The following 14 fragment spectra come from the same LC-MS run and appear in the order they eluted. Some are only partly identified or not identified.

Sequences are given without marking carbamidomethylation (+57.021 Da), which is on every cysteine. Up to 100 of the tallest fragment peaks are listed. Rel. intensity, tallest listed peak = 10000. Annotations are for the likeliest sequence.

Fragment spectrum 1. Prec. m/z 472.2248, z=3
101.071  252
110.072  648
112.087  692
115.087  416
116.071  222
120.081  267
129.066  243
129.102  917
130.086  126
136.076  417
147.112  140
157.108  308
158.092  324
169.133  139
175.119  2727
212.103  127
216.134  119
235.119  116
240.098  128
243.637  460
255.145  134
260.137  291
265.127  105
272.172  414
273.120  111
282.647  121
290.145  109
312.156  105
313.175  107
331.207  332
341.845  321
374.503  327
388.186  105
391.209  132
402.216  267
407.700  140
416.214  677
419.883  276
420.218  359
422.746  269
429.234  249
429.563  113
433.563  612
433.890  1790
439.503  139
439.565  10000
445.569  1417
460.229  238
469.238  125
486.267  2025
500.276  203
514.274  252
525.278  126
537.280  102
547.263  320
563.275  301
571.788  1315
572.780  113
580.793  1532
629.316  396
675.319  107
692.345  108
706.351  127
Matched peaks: {"y1": 175.12, "y2": 290.15, "y4": 486.27, "y4++": 243.64, "y7++": 429.23, "b3": 391.21, "y1-H2O": 157.11, "y1-NH3": 158.09, "y2-NH3": 273.12, "y4-NH3": 469.24, "y5-NH3++": 313.18, "y9-H3PO4++": 537.28, "y10-H3PO4++": 580.79, "b4-H3PO4": 460.23, "b5-H3PO4": 547.26, "b6-H3PO4": 675.32, "b7-H3PO4++": 416.21, "b9-H3PO4++": 514.27, "b10-H3PO4++": 571.79, "prec-H3PO4+++": 439.57, "internal PVD": 312.16, "imm Q": 101.07, "imm R-NH3": 112.09, "imm F": 120.08}
Call: RSFS[Phospho]SQRPVDR
ID confidence: probable
Backbone bonds with an ion: 5 of 10
Stretches of unproven order: R1-F3, S5-R7, P8-V9

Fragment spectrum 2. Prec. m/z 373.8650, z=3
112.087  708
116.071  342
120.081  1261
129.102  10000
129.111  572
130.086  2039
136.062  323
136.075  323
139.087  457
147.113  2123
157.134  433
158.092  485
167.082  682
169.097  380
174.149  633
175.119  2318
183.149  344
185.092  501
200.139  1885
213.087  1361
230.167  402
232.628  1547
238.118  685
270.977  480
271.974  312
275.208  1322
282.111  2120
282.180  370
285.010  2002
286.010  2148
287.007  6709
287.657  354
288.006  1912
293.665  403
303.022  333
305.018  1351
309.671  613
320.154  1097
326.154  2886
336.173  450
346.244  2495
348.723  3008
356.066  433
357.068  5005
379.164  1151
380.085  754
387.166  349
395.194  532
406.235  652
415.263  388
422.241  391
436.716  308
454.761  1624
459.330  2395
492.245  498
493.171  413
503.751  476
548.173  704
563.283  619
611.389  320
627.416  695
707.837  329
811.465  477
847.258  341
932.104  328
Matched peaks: {"y1": 147.11, "y2": 275.21, "y3": 346.24, "y4": 459.33, "y4++": 230.17, "y6": 627.42, "y9++": 503.75, "y9+++": 336.17, "b4": 493.17, "y1-H2O": 129.10, "y1-NH3": 130.09, "y7-H3PO4++": 348.72, "y8-H3PO4": 811.47, "y8-H3PO4++": 406.24, "y9-H3PO4++": 454.76, "b4-H3PO4": 395.19, "b5-H3PO4": 492.25, "b6-H3PO4": 563.28, "a2": 183.15, "internal PAL": 282.18, "internal PDS[Phospho]": 380.09, "internal PDS[Phospho]PA": 548.17}
Call: LPDS[Phospho]PALAKK
ID confidence: confident
Backbone bonds with an ion: 6 of 9
Stretches of unproven order: P2-S4, P5-A6

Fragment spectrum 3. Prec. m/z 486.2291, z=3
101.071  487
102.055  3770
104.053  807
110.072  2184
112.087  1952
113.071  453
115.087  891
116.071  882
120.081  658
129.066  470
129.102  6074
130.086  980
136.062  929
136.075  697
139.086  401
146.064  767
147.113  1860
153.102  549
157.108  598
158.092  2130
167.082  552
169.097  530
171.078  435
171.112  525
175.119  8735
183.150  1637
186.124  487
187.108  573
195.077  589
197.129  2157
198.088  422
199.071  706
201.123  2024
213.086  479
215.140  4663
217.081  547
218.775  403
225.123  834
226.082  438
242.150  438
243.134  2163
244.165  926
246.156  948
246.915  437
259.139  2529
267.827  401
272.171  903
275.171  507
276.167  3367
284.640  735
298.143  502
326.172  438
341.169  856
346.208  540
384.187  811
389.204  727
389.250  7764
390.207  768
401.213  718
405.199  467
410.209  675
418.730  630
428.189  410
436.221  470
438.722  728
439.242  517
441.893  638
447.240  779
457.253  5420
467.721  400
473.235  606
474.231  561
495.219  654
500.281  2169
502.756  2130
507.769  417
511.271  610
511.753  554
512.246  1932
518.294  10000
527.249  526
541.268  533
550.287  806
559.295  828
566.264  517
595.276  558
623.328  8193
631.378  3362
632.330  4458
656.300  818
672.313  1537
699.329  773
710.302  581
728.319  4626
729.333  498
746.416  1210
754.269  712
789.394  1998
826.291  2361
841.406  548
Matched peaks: {"y1": 175.12, "y2": 276.17, "y3": 389.25, "y4": 518.29, "y5": 631.38, "b2": 186.12, "b7": 826.29, "y1-H2O": 157.11, "y1-NH3": 158.09, "y2-NH3": 259.14, "y4-H2O": 500.28, "b2-NH3": 169.10, "b3-NH3": 298.14, "b4-H3PO4": 384.19, "b5-H3PO4": 512.25, "b7-H3PO4": 728.32, "b8-H3PO4": 841.41, "imm Q": 101.07, "imm E": 102.06, "imm R-NH3": 112.09}
Call: KGES[Phospho]QTDIEITR
ID confidence: likely
Also possible: KGESQT[Phospho]DIEITR, unlikely
The site of the modification is ambiguous.

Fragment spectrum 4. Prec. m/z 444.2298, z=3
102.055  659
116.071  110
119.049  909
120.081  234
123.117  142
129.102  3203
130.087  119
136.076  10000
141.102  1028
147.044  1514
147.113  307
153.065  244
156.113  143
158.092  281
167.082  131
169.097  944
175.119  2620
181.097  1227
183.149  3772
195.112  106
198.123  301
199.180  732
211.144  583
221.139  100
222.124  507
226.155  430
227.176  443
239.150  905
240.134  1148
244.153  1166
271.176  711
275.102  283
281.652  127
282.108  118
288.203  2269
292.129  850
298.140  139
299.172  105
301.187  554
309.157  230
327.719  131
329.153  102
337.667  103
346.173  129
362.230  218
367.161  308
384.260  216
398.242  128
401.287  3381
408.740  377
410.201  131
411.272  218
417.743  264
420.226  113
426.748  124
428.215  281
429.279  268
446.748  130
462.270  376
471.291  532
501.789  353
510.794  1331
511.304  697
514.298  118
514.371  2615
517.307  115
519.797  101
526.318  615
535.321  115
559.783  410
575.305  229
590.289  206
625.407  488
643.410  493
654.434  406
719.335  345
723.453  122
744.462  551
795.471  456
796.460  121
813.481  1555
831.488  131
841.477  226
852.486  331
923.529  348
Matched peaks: {"y1": 175.12, "y2": 288.20, "y3": 401.29, "y4": 514.37, "y5": 643.41, "y6": 744.46, "b2": 292.13, "b3": 420.23, "y1-NH3": 158.09, "y2-NH3": 271.18, "y3-NH3": 384.26, "y5-H2O": 625.41, "y7-H3PO4": 813.48, "y8-H3PO4++": 471.29, "y9-H3PO4++": 535.32, "y9-H2O++": 575.31, "b2-NH3": 275.10, "b5-H3PO4": 590.29, "b6-H3PO4": 719.34, "internal LL-CO": 199.18, "internal LL": 227.18, "imm E": 102.06, "imm Y": 136.08}
Call: YQKS[Phospho]TELLIR
ID confidence: probable
Backbone bonds with an ion: 8 of 9
Stretches of unproven order: Y1-Q2

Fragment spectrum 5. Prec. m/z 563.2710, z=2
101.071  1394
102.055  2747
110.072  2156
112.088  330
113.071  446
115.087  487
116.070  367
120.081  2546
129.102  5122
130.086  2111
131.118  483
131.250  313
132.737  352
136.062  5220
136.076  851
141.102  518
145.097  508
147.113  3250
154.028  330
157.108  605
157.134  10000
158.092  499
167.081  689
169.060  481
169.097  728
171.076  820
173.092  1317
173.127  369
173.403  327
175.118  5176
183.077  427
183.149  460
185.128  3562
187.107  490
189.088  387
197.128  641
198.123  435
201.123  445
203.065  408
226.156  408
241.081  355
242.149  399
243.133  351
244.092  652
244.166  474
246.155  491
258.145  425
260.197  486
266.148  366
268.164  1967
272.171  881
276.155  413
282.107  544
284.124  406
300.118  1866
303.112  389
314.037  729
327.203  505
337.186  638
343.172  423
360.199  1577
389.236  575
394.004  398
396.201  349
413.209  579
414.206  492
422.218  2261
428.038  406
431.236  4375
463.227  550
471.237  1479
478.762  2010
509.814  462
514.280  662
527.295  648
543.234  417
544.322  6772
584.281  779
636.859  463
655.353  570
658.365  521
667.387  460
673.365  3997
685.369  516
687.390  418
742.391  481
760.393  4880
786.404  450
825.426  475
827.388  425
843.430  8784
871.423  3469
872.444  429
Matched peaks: {"y1": 175.12, "y2": 246.16, "y3": 360.20, "y4": 431.24, "y5": 544.32, "y6": 673.37, "y6++": 337.19, "y7": 760.39, "b2": 185.13, "y1-H2O": 157.11, "y1-NH3": 158.09, "y3-NH3": 343.17, "y4-NH3": 414.21, "y5-NH3": 527.30, "y6-H2O": 655.35, "y7-H2O": 742.39, "y8-H3PO4": 843.43, "y8-H3PO4++": 422.22, "y9-H3PO4++": 478.76, "b3-H3PO4": 268.16, "a2": 157.13, "prec-H3PO4++": 514.28, "internal EL": 243.13, "imm E": 102.06, "imm R-NH3": 112.09}
Call: ALT[Phospho]SELANAR
ID confidence: confident
Backbone bonds with an ion: 8 of 9
Stretches of unproven order: A1-L2

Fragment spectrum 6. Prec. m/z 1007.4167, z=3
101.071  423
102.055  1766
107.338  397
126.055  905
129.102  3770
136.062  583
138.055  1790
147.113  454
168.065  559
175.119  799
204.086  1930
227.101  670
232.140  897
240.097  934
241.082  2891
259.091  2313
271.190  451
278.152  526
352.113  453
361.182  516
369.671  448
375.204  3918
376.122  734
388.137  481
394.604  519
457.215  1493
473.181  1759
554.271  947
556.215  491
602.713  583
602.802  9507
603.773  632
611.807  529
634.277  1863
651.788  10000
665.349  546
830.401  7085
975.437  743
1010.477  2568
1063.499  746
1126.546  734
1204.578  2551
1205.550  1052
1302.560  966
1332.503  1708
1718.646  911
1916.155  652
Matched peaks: {"y1": 175.12, "y2": 232.14, "y3": 361.18, "y6": 634.28, "y8": 830.40, "y12": 1302.56, "y12++": 651.79, "b10": 1332.50, "b13": 1718.65, "y9-H3PO4++": 457.22, "y10-H3PO4": 1010.48, "y11-H3PO4++": 554.27, "y12-H3PO4": 1204.58, "y12-H3PO4++": 602.80, "internal EE-H2O": 241.08, "internal EE": 259.09, "internal EEE": 388.14, "internal PPPT[Phospho]": 473.18, "imm Q": 101.07, "imm E": 102.06}
Call: KWENEEEEEEEEQPPPT[Phospho]PVSGEEGR
ID confidence: probable
Backbone bonds with an ion: 7 of 24
Stretches of unproven order: K1-E10, E11-Q13, P14-T17, P18-V19, S20-E22

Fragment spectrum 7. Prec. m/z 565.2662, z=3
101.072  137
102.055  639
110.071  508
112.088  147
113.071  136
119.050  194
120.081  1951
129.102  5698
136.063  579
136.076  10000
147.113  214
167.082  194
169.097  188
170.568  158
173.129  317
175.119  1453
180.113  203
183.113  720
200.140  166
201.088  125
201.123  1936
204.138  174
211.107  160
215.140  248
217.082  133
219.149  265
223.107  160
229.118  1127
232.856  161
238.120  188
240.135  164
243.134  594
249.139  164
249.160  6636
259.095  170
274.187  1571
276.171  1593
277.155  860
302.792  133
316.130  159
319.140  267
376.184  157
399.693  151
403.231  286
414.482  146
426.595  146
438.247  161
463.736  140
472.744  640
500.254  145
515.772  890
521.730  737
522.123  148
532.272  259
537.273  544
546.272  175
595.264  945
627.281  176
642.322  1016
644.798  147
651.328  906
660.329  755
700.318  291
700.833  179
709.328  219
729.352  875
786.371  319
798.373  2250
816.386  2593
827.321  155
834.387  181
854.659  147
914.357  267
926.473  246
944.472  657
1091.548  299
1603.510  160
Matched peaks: {"y1": 175.12, "y2": 274.19, "y3": 403.23, "y4": 532.27, "y5": 660.33, "y6": 827.32, "y7": 914.36, "y8++": 521.73, "y9++": 595.26, "y10++": 644.80, "y11++": 709.33, "b2": 277.16, "y5-H2O": 642.32, "y6-H3PO4": 729.35, "y7-H3PO4": 816.39, "y8-H3PO4": 944.47, "y8-H3PO4++": 472.74, "y9-H3PO4": 1091.55, "y9-H3PO4++": 546.27, "y11-H2O++": 700.32, "a2": 249.16, "internal EV-CO": 201.12, "internal EV-H2O": 211.11, "internal IE-CO": 215.14, "internal EV": 229.12, "internal IE": 243.13, "internal FK": 276.17, "internal EVF": 376.18, "imm Q": 101.07, "imm E": 102.06, "imm R-NH3": 112.09, "imm F": 120.08, "imm Y": 136.08}
Call: YIEVFKSS[Phospho]QEEVR
ID confidence: probable
Also possible: YIEVFKS[Phospho]SQEEVR, unlikely
The site of the modification is ambiguous.
Backbone bonds with an ion: 11 of 12
Stretches of unproven order: Y1-I2

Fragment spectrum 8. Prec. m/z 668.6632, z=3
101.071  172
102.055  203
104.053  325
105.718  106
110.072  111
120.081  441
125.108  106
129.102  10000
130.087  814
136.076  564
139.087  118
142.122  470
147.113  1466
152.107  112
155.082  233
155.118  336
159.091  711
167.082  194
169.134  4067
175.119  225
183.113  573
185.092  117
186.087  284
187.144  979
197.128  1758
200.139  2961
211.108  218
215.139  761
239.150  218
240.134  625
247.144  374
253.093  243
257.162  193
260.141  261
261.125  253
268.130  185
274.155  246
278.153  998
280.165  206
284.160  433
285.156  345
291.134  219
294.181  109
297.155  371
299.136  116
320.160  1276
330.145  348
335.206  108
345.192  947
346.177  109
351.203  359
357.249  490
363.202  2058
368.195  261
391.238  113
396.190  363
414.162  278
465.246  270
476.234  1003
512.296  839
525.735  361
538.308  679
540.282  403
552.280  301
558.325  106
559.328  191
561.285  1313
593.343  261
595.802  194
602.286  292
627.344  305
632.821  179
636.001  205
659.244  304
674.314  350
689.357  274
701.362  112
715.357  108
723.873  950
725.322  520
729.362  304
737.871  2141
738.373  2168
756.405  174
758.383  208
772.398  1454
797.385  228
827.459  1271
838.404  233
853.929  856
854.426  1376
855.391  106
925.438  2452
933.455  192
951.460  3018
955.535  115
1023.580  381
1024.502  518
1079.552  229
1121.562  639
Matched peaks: {"y1": 147.11, "y2": 278.15, "y3": 391.24, "y4": 538.31, "y7": 797.39, "y9": 951.46, "y9++": 476.23, "y10": 1079.55, "y10++": 540.28, "y13++": 689.36, "y16+++": 602.29, "b2": 200.14, "b3": 363.20, "y1-H2O": 129.10, "y1-NH3": 130.09, "y2-H2O": 260.14, "y2-NH3": 261.13, "y9-H2O": 933.46, "y11-NH3++": 595.80, "y14-H3PO4++": 723.87, "y15-H3PO4++": 772.40, "y16-H3PO4++": 853.93, "b2-NH3": 183.11, "b3-H2O": 345.19, "b3-NH3": 346.18, "b9-H3PO4": 955.54, "b14-NH3++": 725.32, "b15-H3PO4++": 758.38, "a3": 335.21, "prec-H3PO4+++": 636.00, "internal PGGS": 299.14, "internal PGGSD": 414.16, "imm Q": 101.07, "imm M": 104.05, "imm F": 120.08, "imm Y": 136.08, "y16-H3PO4++ isotope": 854.43}
Call: AKYPS[Phospho]LGQKPGGSDFLMK
ID confidence: confident
Backbone bonds with an ion: 10 of 17
Stretches of unproven order: A1-K2, P4-S5, L6-Q8, P10-G11, G12-D14

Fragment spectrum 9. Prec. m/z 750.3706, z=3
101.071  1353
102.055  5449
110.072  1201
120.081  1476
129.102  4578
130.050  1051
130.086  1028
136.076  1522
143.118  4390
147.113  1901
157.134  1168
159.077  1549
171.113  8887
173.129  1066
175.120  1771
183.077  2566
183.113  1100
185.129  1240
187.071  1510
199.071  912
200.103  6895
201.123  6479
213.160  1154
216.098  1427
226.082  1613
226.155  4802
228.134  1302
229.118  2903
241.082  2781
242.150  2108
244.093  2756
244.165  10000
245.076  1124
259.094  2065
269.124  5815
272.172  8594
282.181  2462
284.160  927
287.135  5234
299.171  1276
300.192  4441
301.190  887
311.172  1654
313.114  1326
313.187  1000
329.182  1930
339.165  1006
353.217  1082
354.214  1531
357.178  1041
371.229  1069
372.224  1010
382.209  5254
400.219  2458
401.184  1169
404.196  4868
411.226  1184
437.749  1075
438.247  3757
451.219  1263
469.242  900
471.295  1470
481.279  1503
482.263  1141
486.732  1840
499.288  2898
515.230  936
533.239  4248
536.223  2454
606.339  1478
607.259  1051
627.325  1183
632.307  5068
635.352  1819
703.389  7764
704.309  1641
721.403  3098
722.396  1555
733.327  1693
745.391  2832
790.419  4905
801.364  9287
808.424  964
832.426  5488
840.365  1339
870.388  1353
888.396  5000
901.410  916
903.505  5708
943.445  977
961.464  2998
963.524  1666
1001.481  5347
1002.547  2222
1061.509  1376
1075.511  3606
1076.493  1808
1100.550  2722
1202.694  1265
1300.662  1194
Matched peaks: {"y1": 147.11, "y2": 244.17, "y3": 404.20, "y4": 533.24, "y5": 632.31, "y6": 745.39, "y7": 832.43, "y8": 961.46, "y9": 1075.51, "b2": 171.11, "b3": 242.15, "b4": 329.18, "b11": 1061.51, "y1-H2O": 129.10, "y1-NH3": 130.09, "y2-H2O": 226.16, "y4-H2O": 515.23, "b4-H2O": 311.17, "b8-NH3++": 401.18, "b9-H2O": 901.41, "b9-H3PO4++": 411.23, "b10-H2O++": 486.73, "b11-H3PO4": 963.52, "b11-H3PO4++": 482.26, "a2": 143.12, "internal SLV-H2O": 282.18, "internal ALN": 299.17, "internal SLV": 300.19, "internal SPK": 313.19, "internal LNE-H2O": 339.17, "internal LNE": 357.18, "imm E": 102.06}
Call: VAASPKS[Phospho]PTAALNESLVECPK
ID confidence: likely
Also possible: VAAS[Phospho]PKSPTAALNESLVECPK, unlikely; VAASPKSPT[Phospho]AALNESLVECPK, unlikely
The site of the modification is ambiguous.

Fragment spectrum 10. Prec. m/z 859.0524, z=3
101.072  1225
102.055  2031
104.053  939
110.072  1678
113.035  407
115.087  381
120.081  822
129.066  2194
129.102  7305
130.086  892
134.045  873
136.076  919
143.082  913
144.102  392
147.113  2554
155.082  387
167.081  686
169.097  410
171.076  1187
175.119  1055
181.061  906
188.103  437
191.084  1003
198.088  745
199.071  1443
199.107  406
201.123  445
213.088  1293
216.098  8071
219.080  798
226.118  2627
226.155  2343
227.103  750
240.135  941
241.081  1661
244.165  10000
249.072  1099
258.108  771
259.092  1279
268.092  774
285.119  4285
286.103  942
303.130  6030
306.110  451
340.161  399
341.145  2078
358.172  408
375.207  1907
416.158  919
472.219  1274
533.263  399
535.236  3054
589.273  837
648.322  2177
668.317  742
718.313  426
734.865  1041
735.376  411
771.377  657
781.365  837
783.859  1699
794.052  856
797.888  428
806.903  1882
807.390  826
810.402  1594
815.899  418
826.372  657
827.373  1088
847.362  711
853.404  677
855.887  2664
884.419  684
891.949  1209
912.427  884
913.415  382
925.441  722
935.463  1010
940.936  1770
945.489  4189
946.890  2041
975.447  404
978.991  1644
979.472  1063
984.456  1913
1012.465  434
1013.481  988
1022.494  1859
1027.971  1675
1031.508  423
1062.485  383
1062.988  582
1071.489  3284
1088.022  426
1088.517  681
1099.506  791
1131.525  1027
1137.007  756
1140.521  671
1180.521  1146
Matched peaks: {"y1": 147.11, "y2": 244.17, "y3": 375.21, "y3++": 188.10, "y4": 535.24, "y5": 648.32, "y8": 945.49, "y13++": 783.86, "y14++": 827.37, "y15++": 855.89, "y16++": 912.43, "y17++": 940.94, "y18++": 984.46, "y19++": 1027.97, "y20++": 1071.49, "y21++": 1137.01, "y22++": 1180.52, "b2": 216.10, "b3": 303.13, "y1-H2O": 129.10, "y1-NH3": 130.09, "y2-H2O": 226.16, "y13-H3PO4++": 734.87, "y15-H3PO4++": 806.90, "y17-H3PO4++": 891.95, "y18-H3PO4++": 935.46, "y18-H2O++": 975.45, "y19-H3PO4++": 978.99, "y20-H3PO4++": 1022.49, "y20-H2O++": 1062.49, "y21-H3PO4++": 1088.02, "y22-H3PO4++": 1131.53, "b2-H2O": 198.09, "b2-NH3": 199.07, "b3-H2O": 285.12, "b3-NH3": 286.10, "b4-H2O": 416.16, "b9-H2O": 847.36, "internal SM-CO": 191.08, "internal SI": 201.12, "internal SM": 219.08, "internal SMS": 306.11, "imm M": 104.05, "y20-H2O++ isotope": 1062.99, "y21-H3PO4++ isotope": 1088.52}
Call: TNSMSSSGLGSPNRSS[Phospho]PSIICMPK
ID confidence: probable
Also possible: TNSMSSSGLGSPNRS[Phospho]SPSIICMPK, unlikely
The site of the modification is ambiguous.
Backbone bonds with an ion: 16 of 23
Stretches of unproven order: T1-N2, P12-S16, P17-I19

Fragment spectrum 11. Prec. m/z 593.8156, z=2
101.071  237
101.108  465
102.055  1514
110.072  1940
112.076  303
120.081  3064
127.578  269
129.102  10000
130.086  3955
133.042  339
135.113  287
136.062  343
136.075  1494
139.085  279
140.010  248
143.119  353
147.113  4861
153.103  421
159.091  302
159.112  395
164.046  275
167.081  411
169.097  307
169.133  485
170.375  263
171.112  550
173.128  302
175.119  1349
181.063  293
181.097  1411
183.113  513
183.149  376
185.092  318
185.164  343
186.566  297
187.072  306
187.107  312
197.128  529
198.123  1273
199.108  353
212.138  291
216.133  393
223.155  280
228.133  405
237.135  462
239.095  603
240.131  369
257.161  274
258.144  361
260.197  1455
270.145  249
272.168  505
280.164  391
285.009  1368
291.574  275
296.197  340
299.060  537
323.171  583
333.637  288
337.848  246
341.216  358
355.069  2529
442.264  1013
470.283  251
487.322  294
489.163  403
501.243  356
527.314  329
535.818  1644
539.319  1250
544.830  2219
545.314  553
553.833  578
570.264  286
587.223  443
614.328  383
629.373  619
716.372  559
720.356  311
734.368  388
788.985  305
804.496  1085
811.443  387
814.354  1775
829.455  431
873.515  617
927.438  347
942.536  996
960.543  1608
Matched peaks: {"y1": 147.11, "y2": 260.20, "y4": 487.32, "y7": 804.50, "b2": 216.13, "b5": 587.22, "b7": 814.35, "b8": 927.44, "y1-H2O": 129.10, "y1-NH3": 130.09, "y8-H3PO4": 873.52, "y9-H3PO4": 960.54, "b2-H2O": 198.12, "b2-NH3": 199.11, "b7-H3PO4": 716.37, "b8-H3PO4": 829.46, "b9-H3PO4": 942.54, "a1": 101.11, "prec-H3PO4++": 544.83, "internal LNL": 341.22, "imm F": 120.08}
Call: KSS[Phospho]GFLNLIK
ID confidence: probable
Backbone bonds with an ion: 7 of 9
Stretches of unproven order: K1-S2, G4-F5

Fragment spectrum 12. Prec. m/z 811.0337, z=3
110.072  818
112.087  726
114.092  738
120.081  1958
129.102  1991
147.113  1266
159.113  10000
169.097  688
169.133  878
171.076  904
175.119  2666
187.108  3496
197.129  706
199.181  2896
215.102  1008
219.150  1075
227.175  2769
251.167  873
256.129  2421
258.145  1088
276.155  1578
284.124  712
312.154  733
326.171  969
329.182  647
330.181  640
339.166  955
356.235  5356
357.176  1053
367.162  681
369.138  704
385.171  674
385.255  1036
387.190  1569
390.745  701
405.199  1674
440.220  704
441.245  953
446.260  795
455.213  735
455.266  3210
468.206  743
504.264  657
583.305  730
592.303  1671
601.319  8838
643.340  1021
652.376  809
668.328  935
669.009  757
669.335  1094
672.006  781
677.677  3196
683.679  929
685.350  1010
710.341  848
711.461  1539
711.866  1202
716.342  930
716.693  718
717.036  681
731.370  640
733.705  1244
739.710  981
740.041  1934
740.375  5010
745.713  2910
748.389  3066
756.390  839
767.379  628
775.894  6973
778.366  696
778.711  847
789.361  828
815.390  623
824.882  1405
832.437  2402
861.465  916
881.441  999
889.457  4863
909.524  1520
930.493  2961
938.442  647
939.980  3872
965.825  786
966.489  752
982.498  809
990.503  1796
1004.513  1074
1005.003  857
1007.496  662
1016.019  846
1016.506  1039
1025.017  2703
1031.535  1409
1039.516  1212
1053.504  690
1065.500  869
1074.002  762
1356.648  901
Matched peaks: {"y1": 175.12, "y4++": 251.17, "y6": 711.46, "y6++": 356.24, "y8": 1007.50, "y13++": 789.36, "y14++": 824.88, "y16++": 938.44, "b2": 187.11, "y7-H3PO4++": 390.75, "y8-H3PO4": 909.52, "y8-H3PO4++": 455.27, "y11-H3PO4++": 643.34, "y12-H3PO4++": 711.87, "y13-H3PO4++": 740.38, "y14-H3PO4++": 775.89, "y15-H3PO4++": 832.44, "y16-H3PO4++": 889.46, "y17-H3PO4++": 939.98, "y18-H3PO4++": 990.50, "y19-H3PO4++": 1074.00, "b2-H2O": 169.10, "b3-H3PO4": 256.13, "b4-H3PO4": 357.18, "b7-H3PO4": 685.35, "b8-H3PO4": 756.39, "a2": 159.11, "prec-H3PO4+++": 778.37, "internal TNI": 329.18, "imm H": 110.07, "imm R-NH3": 112.09, "imm F": 120.08}
Call: SVS[Phospho]TTNIAGHFNDES[Phospho]PLGLRR
ID confidence: probable
Backbone bonds with an ion: 8 of 20
Stretches of unproven order: S1-V2, S3-T5, N6-I7, G9-D13, E14-S15, P16-L17, G18-R20

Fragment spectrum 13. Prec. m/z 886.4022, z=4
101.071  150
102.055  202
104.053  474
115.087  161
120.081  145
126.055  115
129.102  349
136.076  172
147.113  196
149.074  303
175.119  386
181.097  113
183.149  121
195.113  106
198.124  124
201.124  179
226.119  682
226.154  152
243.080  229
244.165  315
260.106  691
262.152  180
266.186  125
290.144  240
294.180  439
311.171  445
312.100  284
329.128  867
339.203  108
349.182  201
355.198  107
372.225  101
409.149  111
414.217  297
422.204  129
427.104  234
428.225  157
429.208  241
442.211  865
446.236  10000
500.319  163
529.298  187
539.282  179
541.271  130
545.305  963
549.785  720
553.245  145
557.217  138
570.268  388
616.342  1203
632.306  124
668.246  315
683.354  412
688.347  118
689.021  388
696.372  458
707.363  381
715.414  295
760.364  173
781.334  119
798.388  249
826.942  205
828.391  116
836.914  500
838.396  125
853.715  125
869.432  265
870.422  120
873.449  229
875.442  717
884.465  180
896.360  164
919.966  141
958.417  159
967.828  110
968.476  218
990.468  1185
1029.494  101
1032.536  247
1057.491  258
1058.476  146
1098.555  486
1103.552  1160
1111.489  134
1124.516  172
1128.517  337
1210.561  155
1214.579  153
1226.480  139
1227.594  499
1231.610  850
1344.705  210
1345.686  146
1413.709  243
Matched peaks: {"y1": 147.11, "y2": 244.17, "y5": 632.31, "y6": 760.36, "y7": 873.45, "y9": 1098.56, "y9++": 549.79, "y12++": 696.37, "y19++": 1032.54, "y1-H2O": 129.10, "y2-H2O": 226.15, "y3-H2O": 355.20, "y7-H2O++": 428.23, "y9-NH3++": 541.27, "imm Q": 101.07, "imm E": 102.06, "imm Y": 136.08}
Call: DSSTSY[Phospho]TETKDPSSGQEVATPPVPQLQVCEPK
ID confidence: unlikely
Also possible: DSSTSYTETKDPSSGQEVAT[Phospho]PPVPQLQVCEPK, unlikely; DSSTS[Phospho]YTETKDPSSGQEVATPPVPQLQVCEPK, unlikely; DSS[Phospho]TSYTETKDPSSGQEVATPPVPQLQVCEPK, unlikely
The site of the modification is ambiguous.

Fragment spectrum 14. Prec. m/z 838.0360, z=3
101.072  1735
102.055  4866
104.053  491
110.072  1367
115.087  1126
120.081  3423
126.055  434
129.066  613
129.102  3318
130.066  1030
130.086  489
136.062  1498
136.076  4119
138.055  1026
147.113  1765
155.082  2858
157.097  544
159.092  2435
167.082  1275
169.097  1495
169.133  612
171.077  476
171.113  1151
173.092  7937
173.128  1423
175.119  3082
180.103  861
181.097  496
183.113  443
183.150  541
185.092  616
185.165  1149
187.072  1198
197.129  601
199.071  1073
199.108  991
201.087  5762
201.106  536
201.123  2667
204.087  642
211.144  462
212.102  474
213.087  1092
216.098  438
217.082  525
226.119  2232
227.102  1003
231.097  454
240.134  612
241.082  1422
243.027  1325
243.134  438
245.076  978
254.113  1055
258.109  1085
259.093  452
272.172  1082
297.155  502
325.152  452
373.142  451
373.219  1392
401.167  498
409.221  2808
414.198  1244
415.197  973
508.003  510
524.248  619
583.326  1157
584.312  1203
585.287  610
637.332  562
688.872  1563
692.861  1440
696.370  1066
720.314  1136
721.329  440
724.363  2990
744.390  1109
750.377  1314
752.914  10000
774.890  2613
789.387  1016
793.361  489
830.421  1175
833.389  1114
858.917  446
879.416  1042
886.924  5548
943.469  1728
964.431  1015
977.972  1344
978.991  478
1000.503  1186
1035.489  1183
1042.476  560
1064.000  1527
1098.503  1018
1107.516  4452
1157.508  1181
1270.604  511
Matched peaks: {"y1": 175.12, "y3": 409.22, "y4": 524.25, "y5": 637.33, "y6": 724.36, "y8": 1000.50, "y11++": 692.86, "y12++": 750.38, "y15++": 886.92, "y16++": 943.47, "b2": 201.09, "y4-NH3++": 254.11, "y17-H3PO4++": 977.97, "y18-H3PO4++": 1035.49, "y19-H3PO4++": 1064.00, "y20-H3PO4++": 1107.52, "a2": 173.09, "imm E": 102.06, "imm Y": 136.08}
Call: AESGDS[Phospho]LGSEDRDLLYSIDAYR
ID confidence: confident
Backbone bonds with an ion: 11 of 21
Stretches of unproven order: A1-E2, S3-S6, G8-E10, R12-L14, L15-Y16, A20-Y21

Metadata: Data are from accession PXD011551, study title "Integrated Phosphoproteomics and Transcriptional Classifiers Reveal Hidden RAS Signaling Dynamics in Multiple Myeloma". The sample was taken from Homo sapiens. Experimental condition: health: multiple myeloma; strain: AMO-1; extract: phosphopeptide enrichment (Fe3+-IMAC). Digestion: trypsin. Acquisition: HCD on Q Exactive Plus.